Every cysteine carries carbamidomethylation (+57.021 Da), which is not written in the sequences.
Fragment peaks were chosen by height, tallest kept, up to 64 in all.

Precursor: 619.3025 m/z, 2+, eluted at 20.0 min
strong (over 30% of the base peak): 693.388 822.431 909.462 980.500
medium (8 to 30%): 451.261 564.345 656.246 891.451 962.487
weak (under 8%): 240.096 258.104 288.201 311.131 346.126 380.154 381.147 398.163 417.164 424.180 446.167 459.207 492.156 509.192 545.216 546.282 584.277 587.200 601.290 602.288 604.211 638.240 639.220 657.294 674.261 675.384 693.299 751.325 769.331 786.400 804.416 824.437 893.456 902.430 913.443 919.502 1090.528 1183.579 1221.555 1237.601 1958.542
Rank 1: EQASEELYIR (almost certain, 99%)
Modifications: none | Chemical formula: C53H84N14O20 | Monoisotopic mass: 1236.5986 Da | Matched intensity: 86% | Bonds covered: 7 of 9 | Taxon: Periconia digitata | Stretches of unproven order: E1-Q2, I9-R10
Explained peaks:
288.201 → y2
451.261 → y3
564.345 → y4
693.388 → y5
822.431 → y6
909.462 → y7
980.500 → y8
258.104 → b2
545.216 → b5
674.261 → b6
675.384 → y5-H2O
804.416 → y6-H2O
891.451 → y7-H2O
962.487 → y8-H2O
240.096 → b2-H2O
311.131 → b3-H2O
398.163 → b4-H2O
656.246 → b6-H2O
769.331 → b7-H2O
1237.601 → precursor
459.207 → SEEL internal

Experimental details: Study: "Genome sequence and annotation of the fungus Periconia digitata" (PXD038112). Organism of origin: Periconia digitata. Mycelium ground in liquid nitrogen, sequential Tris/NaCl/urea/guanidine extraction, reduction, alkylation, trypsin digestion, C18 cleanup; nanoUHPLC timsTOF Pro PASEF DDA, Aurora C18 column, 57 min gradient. Recorded for this sample: strain: Y3 (CNCM I-4278); material: mycelium. enzyme=trypsin. Spectra were acquired on timsTOF Pro.